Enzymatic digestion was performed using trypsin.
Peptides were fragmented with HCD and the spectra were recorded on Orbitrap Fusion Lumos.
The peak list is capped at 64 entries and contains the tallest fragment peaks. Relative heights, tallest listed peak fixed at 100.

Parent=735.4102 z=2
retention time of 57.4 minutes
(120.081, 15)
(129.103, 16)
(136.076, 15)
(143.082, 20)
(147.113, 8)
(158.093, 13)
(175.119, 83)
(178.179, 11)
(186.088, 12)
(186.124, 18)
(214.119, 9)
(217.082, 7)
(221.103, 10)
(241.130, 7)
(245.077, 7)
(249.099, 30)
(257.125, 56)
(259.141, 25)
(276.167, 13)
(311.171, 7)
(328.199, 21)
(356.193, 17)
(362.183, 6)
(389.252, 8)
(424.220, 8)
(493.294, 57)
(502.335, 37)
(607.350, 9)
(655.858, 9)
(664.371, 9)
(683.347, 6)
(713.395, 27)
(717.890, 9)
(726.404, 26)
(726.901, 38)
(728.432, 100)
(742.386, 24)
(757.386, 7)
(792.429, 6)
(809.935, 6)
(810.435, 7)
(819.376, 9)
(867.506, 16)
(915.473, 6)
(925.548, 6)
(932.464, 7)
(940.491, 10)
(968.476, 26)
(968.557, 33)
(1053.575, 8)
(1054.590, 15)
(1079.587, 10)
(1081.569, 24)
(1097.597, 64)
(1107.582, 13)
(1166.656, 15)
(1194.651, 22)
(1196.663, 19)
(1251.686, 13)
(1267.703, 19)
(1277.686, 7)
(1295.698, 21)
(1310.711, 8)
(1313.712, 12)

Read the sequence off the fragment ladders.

Precursor m/z = 735.4102, charge = 2+, neutral mass = 1468.806 Da.

The y-ion series, read from the C-terminus, with a start of 19.018 (water plus a proton):
y1 175.119: +156.101 = R
y2 276.167: +101.048 = T
y3 389.252: +113.085 = L/I
y4 502.335: +113.083 = L/I
y6 728.432: +226.097 = a gap that may be E + P (this step gives no order)
How far from the last y ion to MH+? 741.38 = residues left unassigned

b series, N-terminal end first, starting from the mass of a proton (1.007):
b2 143.082: +142.075 = a mass that would fit A + A
b3 257.125: +114.043 = N
b4 356.193: +99.068 = V
b? 742.386: +386.193 = residues left unassigned
b? 968.476: +226.090 = a gap that may be E + P (this step gives no order)
b? 1081.569: +113.093 = L/I
b? 1194.651: +113.082 = L/I
b? 1295.698: +101.047 = T
From the last b ion up to MH+ less water: 156.10 = R

Together the steps give {142.075}NV{386.193}{226.090}LLTR, with each open stretch written as its mass. L is written for L/I.

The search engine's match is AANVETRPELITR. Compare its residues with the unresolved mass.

AA weighs 142.074, for the gap of 142.075.
ETR weighs 386.191, for the gap of 386.193.
PE weighs 226.095, for the gap of 226.090.
Its calculated mass is 1468.800 Da, and the precursor gives 1468.806.

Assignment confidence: confident
Ion assignments:
y6 728.432
y1 175.119
y9-NH3 1097.597
y8 2+ 493.294
b3 257.125
precursor-NH3 2+ 726.901
y4 502.335
y8-NH3 968.557
b9 968.476
precursor-H2O 2+ 726.404
y2-NH3 259.141
b7 742.386
b10 1081.569
b11 1194.651
a4 328.199
b12 1295.698
b2 143.082
a12 1267.703
y10-NH3 1196.663
int NV-CO 186.124
b4 356.193
y7-NH3 867.506
a11 1166.656
y1-NH3 158.093
y2 276.167
int AN 186.088
a9 940.491
y10 2+ 607.350
y11-NH3 2+ 655.858
int NV 214.119
y11 2+ 664.371
y11-NH3 1310.711
a10 1053.575
y3 389.252
b12-H2O 1277.686